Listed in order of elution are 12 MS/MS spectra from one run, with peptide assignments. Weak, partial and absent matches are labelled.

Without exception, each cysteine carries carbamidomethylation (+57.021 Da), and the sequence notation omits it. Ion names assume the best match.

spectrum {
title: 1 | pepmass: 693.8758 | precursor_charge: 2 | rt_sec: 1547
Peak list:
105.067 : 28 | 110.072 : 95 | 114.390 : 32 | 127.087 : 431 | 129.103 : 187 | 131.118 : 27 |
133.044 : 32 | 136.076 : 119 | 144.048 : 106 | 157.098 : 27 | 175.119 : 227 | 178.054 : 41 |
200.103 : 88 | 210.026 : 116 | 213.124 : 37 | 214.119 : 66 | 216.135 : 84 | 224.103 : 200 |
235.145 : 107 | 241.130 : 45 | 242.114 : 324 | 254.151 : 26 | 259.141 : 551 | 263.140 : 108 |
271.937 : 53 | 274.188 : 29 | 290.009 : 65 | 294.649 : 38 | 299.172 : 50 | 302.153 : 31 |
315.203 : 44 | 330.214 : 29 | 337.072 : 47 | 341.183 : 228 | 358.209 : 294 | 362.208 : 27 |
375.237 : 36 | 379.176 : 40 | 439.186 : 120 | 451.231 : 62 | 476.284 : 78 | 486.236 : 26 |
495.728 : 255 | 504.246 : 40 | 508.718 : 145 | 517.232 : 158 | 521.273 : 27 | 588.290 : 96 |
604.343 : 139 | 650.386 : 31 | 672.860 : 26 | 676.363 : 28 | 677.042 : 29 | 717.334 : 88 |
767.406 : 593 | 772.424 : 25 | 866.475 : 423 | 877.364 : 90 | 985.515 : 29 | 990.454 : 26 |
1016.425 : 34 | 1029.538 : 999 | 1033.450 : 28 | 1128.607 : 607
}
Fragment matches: [(175.119, "y_1+"), (274.188, "y_2+"), (375.237, "y_3+"), (476.284, "y_4+"), (604.343, "y_5+"), (767.406, "y_6+"), (866.475, "y_7+"), (1029.538, "y_8+"), (1128.607, "y_9+"), (259.141, "b_2+"), (358.209, "b_3+"), (521.273, "b_4+"), (241.130, "b_2-H2O+"), (242.114, "b_2-NH3+"), (341.183, "b_3-NH3+"), (504.246, "b_4-NH3+"), (330.214, "a_3+"), (235.145, "int(VY-CO)"), (263.140, "int(VY)"), (362.208, "int(VYV)"), (136.076, "Y immonium")]
Putative peptide: SK(+43.01)VYVYQTTVR [good, 85%]

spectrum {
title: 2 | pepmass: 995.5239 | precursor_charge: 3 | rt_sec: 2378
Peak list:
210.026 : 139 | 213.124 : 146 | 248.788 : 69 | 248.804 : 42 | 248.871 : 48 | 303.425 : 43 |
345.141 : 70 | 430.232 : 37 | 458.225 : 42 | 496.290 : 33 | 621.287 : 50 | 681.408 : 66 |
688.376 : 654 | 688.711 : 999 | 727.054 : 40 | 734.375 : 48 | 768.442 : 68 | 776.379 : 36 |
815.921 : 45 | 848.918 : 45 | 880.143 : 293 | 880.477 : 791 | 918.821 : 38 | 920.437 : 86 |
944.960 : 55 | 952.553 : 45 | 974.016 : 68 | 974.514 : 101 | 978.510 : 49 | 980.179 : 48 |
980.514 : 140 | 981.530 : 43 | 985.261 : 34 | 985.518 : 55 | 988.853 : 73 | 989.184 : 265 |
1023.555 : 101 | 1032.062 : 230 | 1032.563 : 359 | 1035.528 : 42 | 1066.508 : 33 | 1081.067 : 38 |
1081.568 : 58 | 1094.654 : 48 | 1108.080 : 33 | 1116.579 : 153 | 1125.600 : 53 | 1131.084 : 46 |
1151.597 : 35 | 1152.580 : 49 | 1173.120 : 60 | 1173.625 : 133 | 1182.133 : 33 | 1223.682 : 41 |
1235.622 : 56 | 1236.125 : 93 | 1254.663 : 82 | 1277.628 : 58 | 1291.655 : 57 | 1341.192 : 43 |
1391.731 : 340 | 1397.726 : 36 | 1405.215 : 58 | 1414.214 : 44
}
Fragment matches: [(681.408, "y_7+"), (768.442, "y_8+"), (1223.682, "y_12+"), (1032.062, "y_19++"), (345.141, "b_4+"), (458.225, "b_5+"), (621.287, "b_6+"), (734.375, "b_7+"), (920.437, "b_9+"), (815.921, "b_15++"), (944.960, "b_17++"), (1235.622, "b_23++"), (496.290, "y_5-NH3+"), (974.016, "y_18-NH3++"), (1023.555, "y_19-NH3++"), (1081.067, "y_20-NH3++"), (1116.579, "y_21-NH3++"), (1173.120, "y_22-NH3++"), (1254.663, "y_23-NH3++"), (430.232, "a_5+"), (988.853, "precursor-H2O+++"), (989.184, "precursor-NH3+++"), (974.514, "y_18-NH3++ M+1"), (1032.563, "y_19++ M+1"), (1081.568, "y_20-NH3++ M+1"), (1173.625, "y_22-NH3++ M+1"), (1236.125, "b_23++ M+1")]
Putative peptide: ATGDLYIADVGQNRREEINVSPAPLAGR picked at isotope +2 [good, 90%]

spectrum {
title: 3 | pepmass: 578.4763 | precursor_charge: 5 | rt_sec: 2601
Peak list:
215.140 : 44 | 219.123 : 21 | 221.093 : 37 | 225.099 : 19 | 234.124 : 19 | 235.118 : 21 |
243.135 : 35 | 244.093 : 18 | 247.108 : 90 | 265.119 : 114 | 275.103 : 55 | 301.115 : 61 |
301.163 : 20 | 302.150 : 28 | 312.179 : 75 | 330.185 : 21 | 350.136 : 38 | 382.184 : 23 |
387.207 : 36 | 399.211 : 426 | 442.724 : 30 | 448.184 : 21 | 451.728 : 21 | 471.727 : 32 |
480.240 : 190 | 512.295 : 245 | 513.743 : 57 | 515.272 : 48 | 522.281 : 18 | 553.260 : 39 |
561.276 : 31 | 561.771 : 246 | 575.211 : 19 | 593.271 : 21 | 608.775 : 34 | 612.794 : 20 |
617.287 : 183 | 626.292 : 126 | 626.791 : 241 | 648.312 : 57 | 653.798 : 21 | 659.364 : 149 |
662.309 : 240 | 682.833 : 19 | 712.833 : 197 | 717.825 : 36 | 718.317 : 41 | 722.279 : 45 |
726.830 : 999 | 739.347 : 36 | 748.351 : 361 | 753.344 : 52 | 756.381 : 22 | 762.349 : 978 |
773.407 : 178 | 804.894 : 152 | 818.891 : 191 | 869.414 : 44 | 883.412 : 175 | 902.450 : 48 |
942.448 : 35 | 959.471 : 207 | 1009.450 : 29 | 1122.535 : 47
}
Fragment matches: [(312.179, "y_2+"), (399.211, "y_3+"), (512.295, "y_4+"), (659.364, "y_5+"), (330.185, "y_5++"), (773.407, "y_6+"), (387.207, "y_6++"), (902.450, "y_7+"), (451.728, "y_7++"), (959.471, "y_8+"), (480.240, "y_8++"), (1122.535, "y_9+"), (561.771, "y_9++"), (626.292, "y_10++"), (682.833, "y_11++"), (301.163, "b_3+"), (593.271, "b_5+"), (513.743, "b_8++"), (626.791, "b_10++"), (662.309, "b_11++"), (726.830, "b_12++"), (762.349, "b_13++"), (818.891, "b_14++"), (883.412, "b_15++"), (382.184, "y_3-NH3+"), (756.381, "y_6-NH3+"), (442.724, "y_7-H2O++"), (942.448, "y_8-NH3+"), (471.727, "y_8-NH3++"), (617.287, "y_10-H2O++"), (1009.450, "b_8-NH3+"), (553.260, "b_9-H2O++"), (653.798, "b_11-NH3++"), (717.825, "b_12-H2O++"), (718.317, "b_12-NH3++"), (753.344, "b_13-H2O++"), (215.140, "int(IE-CO)"), (221.093, "int(YG)"), (225.099, "int(SH)"), (243.135, "int(IE)"), (244.093, "int(EN)"), (301.115, "int(GEN)"), (350.136, "int(EYG)"), (448.184, "int(GENF)")]
Putative peptide: SGRYENYRPEAEAIEYGENFISHR picked at isotope +1 [firm, 99%]

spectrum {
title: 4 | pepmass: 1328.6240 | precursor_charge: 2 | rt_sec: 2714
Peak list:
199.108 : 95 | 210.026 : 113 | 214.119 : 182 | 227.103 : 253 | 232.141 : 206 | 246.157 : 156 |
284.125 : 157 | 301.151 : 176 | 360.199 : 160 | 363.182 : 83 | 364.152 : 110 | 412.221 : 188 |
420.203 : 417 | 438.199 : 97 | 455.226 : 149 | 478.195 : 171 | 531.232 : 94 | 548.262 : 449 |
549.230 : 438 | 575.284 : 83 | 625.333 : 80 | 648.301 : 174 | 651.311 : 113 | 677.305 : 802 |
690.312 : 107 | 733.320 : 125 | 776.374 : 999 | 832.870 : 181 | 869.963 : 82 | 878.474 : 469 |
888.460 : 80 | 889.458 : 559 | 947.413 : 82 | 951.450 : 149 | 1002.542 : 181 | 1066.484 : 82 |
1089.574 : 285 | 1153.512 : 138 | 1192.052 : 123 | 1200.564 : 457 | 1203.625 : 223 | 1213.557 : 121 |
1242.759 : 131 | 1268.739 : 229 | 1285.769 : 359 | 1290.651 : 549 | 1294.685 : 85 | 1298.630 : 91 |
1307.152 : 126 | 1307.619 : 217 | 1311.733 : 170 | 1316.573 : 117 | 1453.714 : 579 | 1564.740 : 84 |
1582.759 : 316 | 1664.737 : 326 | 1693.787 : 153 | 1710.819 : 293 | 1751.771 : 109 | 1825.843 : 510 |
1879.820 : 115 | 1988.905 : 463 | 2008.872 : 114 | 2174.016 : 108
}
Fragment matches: [(232.141, "y_2+"), (363.182, "y_3+"), (420.203, "y_4+"), (548.262, "y_5+"), (677.305, "y_6+"), (776.374, "y_7+"), (889.458, "y_8+"), (1002.542, "y_9+"), (1089.574, "y_10+"), (1203.625, "y_11+"), (1290.651, "y_12+"), (1453.714, "y_13+"), (1582.759, "y_14+"), (1710.819, "y_15+"), (1825.843, "y_16+"), (1988.905, "y_17+"), (214.119, "b_2+"), (531.232, "y_5-NH3+"), (1564.740, "y_14-H2O+"), (1693.787, "y_15-NH3+"), (1213.557, "y_21-NH3++"), (651.311, "b_6-NH3+"), (199.108, "int(PE-CO)"), (227.103, "int(PE)"), (284.125, "int(PEG)"), (455.226, "int(PEGK(+43.01))"), (733.320, "int(PEGK(+43.01)YD)")]
Putative peptide: VNPEGK(+43.01)YDQEYSNSLIVEQGMGR [good, 85%]

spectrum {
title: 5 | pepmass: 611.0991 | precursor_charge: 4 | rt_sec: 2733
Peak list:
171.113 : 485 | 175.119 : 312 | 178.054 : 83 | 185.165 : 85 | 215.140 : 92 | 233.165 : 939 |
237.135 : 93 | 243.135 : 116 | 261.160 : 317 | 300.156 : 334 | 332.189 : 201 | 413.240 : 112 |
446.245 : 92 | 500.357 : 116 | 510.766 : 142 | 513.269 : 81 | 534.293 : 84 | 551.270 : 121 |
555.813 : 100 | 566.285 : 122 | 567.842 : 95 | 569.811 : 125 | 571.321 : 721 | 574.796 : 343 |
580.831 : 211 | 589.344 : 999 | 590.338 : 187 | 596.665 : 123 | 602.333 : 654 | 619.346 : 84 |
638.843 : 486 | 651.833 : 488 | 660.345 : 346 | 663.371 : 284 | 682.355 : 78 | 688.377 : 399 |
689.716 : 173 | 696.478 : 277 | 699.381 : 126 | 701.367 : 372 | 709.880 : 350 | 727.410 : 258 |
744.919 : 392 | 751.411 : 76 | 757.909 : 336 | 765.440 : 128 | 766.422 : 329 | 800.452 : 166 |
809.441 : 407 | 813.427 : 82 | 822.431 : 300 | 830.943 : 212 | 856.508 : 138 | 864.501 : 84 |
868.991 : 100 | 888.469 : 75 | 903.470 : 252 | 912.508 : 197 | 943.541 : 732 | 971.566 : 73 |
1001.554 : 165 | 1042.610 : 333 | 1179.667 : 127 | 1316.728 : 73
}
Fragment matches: [(175.119, "y_1+"), (500.357, "y_4+"), (696.478, "y_6+"), (856.508, "y_7+"), (943.541, "y_8+"), (1042.610, "y_9+"), (1179.667, "y_10+"), (590.338, "y_10++"), (1316.728, "y_11+"), (868.991, "y_15++"), (689.716, "y_19+++"), (727.410, "y_20+++"), (261.160, "b_2+"), (233.165, "a_2+")]
Putative peptide: FLLGSVSHAIVHHVSCPVLVIR picked at isotope +1 [firm, 99%]

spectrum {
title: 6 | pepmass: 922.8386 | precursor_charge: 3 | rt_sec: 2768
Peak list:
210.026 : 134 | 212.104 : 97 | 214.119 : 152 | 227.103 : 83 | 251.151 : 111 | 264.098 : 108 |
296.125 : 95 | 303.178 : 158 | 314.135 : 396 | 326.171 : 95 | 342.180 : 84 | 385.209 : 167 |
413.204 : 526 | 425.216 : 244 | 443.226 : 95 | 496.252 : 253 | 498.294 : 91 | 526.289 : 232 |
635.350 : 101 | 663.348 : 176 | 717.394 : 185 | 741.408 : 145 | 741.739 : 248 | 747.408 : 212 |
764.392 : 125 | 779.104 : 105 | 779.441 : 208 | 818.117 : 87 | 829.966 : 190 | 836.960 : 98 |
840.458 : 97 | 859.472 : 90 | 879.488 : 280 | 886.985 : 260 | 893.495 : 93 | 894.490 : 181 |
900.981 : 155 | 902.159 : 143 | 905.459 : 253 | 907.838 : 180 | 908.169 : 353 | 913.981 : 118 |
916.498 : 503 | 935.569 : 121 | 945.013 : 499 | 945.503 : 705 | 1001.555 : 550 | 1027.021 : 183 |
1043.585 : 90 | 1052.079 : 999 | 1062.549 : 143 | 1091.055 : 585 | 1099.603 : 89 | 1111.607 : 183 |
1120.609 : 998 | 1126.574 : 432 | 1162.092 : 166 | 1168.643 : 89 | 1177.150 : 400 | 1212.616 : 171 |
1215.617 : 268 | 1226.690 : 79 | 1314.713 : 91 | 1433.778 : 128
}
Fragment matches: [(1120.609, "y_9+"), (779.441, "y_14++"), (829.966, "y_15++"), (894.490, "y_16++"), (945.013, "y_17++"), (1001.555, "y_18++"), (1052.079, "y_19++"), (1177.150, "y_21++"), (1226.690, "y_22++"), (893.495, "y_24+++"), (314.135, "b_3+"), (413.204, "b_4+"), (526.289, "b_5+"), (663.348, "b_6+"), (764.392, "b_7+"), (1111.607, "y_20-H2O++"), (1168.643, "y_21-NH3++"), (296.125, "b_3-H2O+"), (859.472, "b_8-H2O+"), (385.209, "a_4+"), (498.294, "a_5+"), (635.350, "a_6+"), (916.498, "precursor-H2O+++"), (227.103, "int(PE)"), (251.151, "int(IH)"), (326.171, "int(PEV)")]
Putative peptide: SPEVIHTLTETPAGVLSPYRETVLR picked at isotope +1 [good, 90%]

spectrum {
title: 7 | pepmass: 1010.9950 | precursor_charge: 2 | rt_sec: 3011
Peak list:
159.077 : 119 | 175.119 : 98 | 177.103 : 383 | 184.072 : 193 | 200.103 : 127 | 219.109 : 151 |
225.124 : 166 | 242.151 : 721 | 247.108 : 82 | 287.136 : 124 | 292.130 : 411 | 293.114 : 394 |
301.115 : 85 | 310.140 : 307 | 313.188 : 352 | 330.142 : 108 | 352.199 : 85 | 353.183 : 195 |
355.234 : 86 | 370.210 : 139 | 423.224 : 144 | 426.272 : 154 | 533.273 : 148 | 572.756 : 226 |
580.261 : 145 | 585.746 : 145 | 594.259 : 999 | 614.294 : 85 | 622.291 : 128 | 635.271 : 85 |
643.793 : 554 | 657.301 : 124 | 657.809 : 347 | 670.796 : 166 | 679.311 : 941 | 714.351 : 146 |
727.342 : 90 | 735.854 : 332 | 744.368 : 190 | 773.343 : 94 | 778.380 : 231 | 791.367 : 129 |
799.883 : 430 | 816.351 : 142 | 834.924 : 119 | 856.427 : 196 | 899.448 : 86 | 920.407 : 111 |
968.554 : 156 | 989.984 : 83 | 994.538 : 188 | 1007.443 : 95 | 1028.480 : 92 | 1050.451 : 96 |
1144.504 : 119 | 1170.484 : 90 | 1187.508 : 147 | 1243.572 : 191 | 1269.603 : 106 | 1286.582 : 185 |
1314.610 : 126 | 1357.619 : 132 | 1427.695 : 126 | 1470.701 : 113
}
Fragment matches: -
Putative peptide: no reliable match

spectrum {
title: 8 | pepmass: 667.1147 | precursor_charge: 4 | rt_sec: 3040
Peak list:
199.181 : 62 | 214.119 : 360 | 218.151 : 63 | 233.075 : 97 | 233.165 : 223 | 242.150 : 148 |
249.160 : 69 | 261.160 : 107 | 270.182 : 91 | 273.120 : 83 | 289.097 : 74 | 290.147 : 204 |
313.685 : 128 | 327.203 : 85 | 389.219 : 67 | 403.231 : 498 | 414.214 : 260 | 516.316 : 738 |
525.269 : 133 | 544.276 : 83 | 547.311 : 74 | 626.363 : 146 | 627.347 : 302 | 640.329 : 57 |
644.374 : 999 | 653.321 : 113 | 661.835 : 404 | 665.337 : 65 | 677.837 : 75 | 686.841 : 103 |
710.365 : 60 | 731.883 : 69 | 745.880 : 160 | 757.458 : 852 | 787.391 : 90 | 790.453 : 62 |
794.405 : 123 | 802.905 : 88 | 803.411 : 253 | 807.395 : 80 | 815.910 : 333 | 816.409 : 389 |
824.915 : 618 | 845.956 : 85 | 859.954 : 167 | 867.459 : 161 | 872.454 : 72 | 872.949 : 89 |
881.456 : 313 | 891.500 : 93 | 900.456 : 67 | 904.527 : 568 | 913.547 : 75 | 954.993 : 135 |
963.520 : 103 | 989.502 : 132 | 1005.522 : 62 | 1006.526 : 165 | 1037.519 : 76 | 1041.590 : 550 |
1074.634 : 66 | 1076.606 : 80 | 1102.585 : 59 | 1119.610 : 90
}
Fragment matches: [(290.147, "y_2+"), (403.231, "y_3+"), (516.316, "y_4+"), (644.374, "y_5+"), (757.458, "y_6+"), (904.527, "y_7+"), (1074.634, "y_9+"), (414.214, "b_3+"), (900.456, "b_8+"), (1037.519, "b_9+"), (661.835, "b_12++"), (710.365, "b_13++"), (745.880, "b_14++"), (824.915, "b_16++"), (881.456, "b_17++"), (954.993, "b_18++"), (273.120, "y_2-NH3+"), (626.363, "y_5-H2O+"), (627.347, "y_5-NH3+"), (313.685, "y_5-H2O++"), (653.321, "b_12-NH3++"), (815.910, "b_16-H2O++"), (816.409, "b_16-NH3++"), (872.454, "b_17-H2O++"), (872.949, "b_17-NH3++"), (249.160, "a_2+"), (233.165, "int(LF-CO)"), (242.150, "int(QL)"), (261.160, "int(LF)"), (389.219, "int(FLQ)")]
Putative peptide: YLHSTGQLHK(+43.01)GGPATGLFLQLIDR [good, 85%]

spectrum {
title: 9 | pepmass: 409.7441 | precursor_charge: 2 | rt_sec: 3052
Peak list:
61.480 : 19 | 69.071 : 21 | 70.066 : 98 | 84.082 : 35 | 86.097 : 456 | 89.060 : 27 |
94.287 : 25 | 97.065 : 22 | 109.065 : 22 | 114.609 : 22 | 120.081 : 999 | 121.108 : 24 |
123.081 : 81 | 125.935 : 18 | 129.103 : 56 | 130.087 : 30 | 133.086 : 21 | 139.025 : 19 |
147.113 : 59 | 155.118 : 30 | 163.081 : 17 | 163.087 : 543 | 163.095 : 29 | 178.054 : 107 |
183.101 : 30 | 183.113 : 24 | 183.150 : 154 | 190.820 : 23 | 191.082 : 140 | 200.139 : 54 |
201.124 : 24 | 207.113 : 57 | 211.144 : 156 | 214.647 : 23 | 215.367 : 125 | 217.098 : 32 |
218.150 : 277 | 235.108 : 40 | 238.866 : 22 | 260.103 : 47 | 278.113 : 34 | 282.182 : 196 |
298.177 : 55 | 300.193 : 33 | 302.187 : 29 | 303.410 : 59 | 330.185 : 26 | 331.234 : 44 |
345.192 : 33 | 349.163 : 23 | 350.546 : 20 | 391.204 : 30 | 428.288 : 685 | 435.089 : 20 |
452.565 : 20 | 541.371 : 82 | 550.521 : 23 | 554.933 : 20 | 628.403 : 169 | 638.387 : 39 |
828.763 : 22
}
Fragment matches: [(147.113, "y_1+"), (218.150, "y_2+"), (331.234, "y_3+"), (428.288, "y_4+"), (214.647, "y_4++"), (541.371, "y_5+"), (628.403, "y_6+"), (191.082, "b_1+"), (278.113, "b_2+"), (129.103, "y_1-H2O+"), (130.087, "y_1-NH3+"), (200.139, "y_2-H2O+"), (201.124, "y_2-NH3+"), (260.103, "b_2-H2O+"), (163.087, "a_1+"), (183.150, "int(IP-CO)"), (211.144, "int(IP)"), (282.182, "int(PIA)"), (298.177, "int(SIP)"), (70.066, "P immonium"), (84.082, "K-NH3 immonium"), (86.097, "L/I immonium"), (120.081, "F immonium")]
Putative peptide: (+43.01)-FSIPIAK [good, 90%]

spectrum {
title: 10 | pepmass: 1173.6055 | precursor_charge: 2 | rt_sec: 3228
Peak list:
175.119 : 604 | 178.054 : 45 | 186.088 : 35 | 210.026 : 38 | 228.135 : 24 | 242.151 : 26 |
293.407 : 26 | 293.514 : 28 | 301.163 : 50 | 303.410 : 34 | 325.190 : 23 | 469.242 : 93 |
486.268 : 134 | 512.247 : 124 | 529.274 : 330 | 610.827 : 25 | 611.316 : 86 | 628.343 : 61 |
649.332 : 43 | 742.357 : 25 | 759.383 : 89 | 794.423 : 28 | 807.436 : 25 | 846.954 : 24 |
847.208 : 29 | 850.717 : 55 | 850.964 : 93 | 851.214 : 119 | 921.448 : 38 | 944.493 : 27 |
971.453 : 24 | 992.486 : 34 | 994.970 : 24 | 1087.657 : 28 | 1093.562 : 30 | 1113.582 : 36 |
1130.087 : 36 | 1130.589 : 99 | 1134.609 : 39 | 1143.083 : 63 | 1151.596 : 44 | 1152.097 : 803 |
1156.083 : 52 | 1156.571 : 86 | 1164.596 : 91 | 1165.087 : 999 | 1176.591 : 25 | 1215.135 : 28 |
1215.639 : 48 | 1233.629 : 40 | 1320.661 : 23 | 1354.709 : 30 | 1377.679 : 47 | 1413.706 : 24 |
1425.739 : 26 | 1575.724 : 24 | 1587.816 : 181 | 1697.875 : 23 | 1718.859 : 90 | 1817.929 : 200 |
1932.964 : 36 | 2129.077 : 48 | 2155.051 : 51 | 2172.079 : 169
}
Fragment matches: [(175.119, "y_1+"), (486.268, "y_4+"), (649.332, "y_5+"), (921.448, "y_8+"), (992.486, "y_9+"), (1176.591, "y_11+"), (1233.629, "y_12+"), (1320.661, "y_13+"), (1377.679, "y_14+"), (1587.816, "y_16+"), (1718.859, "y_17+"), (1817.929, "y_18+"), (1932.964, "y_19+"), (301.163, "b_2+"), (529.274, "b_4+"), (628.343, "b_5+"), (759.383, "b_6+"), (1113.582, "b_10+"), (1354.709, "b_13+"), (1697.875, "b_17+"), (2172.079, "b_21+"), (469.242, "y_4-NH3+"), (512.247, "b_4-NH3+"), (611.316, "b_5-NH3+"), (742.357, "b_6-NH3+"), (2155.051, "b_21-NH3+"), (1164.596, "precursor-H2O++"), (1165.087, "precursor-NH3++"), (242.151, "int(GAL)")]
Putative peptide: (+43.01)-TRLDVMPLGSGALAGTNYPVDR [good, 85%]

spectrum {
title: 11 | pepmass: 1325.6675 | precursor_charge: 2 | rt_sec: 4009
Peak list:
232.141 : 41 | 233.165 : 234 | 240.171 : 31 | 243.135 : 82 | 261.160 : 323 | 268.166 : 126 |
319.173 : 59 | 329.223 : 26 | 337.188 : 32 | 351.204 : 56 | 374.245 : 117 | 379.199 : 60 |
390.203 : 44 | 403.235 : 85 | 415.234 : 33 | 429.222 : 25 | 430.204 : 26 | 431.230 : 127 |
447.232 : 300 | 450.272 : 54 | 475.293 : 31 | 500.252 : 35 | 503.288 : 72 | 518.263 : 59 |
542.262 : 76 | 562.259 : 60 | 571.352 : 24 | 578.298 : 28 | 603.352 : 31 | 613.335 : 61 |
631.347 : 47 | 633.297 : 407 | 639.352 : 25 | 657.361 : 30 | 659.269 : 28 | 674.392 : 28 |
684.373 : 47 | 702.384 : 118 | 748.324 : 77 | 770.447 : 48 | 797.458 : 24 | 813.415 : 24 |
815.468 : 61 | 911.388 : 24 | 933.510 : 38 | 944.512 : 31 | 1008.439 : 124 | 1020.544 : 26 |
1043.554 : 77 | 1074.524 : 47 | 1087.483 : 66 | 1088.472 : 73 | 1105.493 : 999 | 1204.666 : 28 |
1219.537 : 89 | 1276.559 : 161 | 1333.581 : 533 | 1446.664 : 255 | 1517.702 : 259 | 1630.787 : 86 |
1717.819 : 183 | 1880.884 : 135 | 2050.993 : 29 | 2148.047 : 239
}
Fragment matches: [(232.141, "y_2+"), (319.173, "y_3+"), (447.232, "y_4+"), (562.259, "y_5+"), (633.297, "y_6+"), (748.324, "y_7+"), (911.388, "y_8+"), (1008.439, "y_9+"), (1105.493, "y_10+"), (1219.537, "y_11+"), (1276.559, "y_12+"), (1333.581, "y_13+"), (1446.664, "y_14+"), (1517.702, "y_15+"), (1630.787, "y_16+"), (1717.819, "y_17+"), (1880.884, "y_18+"), (2050.993, "y_20+"), (2148.047, "y_21+"), (1074.524, "y_21++"), (261.160, "b_2+"), (374.245, "b_3+"), (503.288, "b_4+"), (657.361, "b_6+"), (770.447, "b_7+"), (933.510, "b_8+"), (1020.544, "b_9+"), (1204.666, "b_11+"), (429.222, "y_4-H2O+"), (430.204, "y_4-NH3+"), (1087.483, "y_10-H2O+"), (1088.472, "y_10-NH3+"), (639.352, "b_6-H2O+"), (233.165, "a_2+"), (475.293, "a_4+"), (243.135, "int(LE)"), (268.166, "int(PGL)"), (431.230, "int(PGLY)"), (518.263, "int(PGLYS)"), (631.347, "int(PGLYSL)"), (659.269, "int(PPYDAD)")]
Putative peptide: FILEPGLYSLALGGNPPYDADQSGR [firm, 99%]

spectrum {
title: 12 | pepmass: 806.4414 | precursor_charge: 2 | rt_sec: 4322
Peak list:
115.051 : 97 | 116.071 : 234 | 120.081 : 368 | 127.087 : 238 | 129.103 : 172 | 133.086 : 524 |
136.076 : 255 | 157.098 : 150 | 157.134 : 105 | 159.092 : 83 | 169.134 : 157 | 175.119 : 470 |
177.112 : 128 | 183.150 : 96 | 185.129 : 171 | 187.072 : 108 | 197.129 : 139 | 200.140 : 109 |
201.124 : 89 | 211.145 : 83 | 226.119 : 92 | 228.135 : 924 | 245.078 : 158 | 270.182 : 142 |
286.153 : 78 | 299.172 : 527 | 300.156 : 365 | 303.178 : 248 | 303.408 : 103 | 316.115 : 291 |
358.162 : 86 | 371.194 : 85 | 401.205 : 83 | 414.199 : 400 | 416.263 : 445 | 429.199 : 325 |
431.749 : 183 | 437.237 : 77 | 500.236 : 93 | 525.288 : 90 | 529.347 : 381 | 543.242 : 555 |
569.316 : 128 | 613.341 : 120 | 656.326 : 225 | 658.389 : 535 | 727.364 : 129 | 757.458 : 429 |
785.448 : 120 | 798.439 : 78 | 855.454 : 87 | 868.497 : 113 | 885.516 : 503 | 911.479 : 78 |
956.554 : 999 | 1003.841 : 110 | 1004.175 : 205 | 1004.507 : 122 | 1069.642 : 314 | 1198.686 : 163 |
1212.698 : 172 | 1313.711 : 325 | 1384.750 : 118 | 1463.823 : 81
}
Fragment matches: [(175.119, "y_1+"), (303.178, "y_2+"), (416.263, "y_3+"), (529.347, "y_4+"), (658.389, "y_5+"), (757.458, "y_6+"), (885.516, "y_7+"), (956.554, "y_8+"), (1069.642, "y_9+"), (1198.686, "y_10+"), (1313.711, "y_11+"), (1384.750, "y_12+"), (115.051, "b_1+"), (228.135, "b_2+"), (299.172, "b_3+"), (414.199, "b_4+"), (543.242, "b_5+"), (656.326, "b_6+"), (727.364, "b_7+"), (286.153, "y_2-NH3+"), (868.497, "y_7-NH3+"), (200.140, "a_2+"), (157.134, "int(LA-CO)"), (185.129, "int(LA)"), (187.072, "int(AD)"), (245.078, "int(DE)"), (300.156, "int(LAD)"), (316.115, "int(ADE)"), (358.162, "int(DEL)"), (429.199, "int(LADE)")]
Putative peptide: (+43.01)-ALADELAQVEILQR [good, 90%]

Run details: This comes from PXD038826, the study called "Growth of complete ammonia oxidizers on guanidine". The sample was prepared from Candidatus Nitrospira inopinata. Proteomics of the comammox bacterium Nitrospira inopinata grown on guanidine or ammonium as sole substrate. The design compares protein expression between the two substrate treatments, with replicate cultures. Enzymatic digestion was performed using trypsin. Fragmentation: HCD; instrument: Q Exactive HF.